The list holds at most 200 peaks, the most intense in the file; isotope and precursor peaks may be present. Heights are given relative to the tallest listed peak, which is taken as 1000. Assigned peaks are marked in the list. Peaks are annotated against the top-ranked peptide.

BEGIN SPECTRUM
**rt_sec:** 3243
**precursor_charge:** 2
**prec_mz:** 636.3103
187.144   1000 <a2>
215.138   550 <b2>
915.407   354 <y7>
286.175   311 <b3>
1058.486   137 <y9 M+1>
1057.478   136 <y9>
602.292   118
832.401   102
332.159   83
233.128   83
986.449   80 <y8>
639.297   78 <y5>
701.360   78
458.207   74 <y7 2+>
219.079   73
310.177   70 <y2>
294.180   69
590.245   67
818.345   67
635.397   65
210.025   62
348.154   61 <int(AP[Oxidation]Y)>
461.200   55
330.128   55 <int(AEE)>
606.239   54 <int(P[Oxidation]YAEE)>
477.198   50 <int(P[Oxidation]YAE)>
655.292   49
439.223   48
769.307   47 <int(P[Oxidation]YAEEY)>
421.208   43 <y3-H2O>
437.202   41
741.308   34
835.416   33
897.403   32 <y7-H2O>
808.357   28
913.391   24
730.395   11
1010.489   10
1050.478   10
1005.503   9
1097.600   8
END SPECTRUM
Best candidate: TLAAP[Oxidation]YAEEYK, probability 55%

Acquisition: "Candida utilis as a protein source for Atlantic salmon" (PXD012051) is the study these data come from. The sample comes from Salmo salar. Proteins were proteolysed with trypsin. MS instrument: Q Exactive.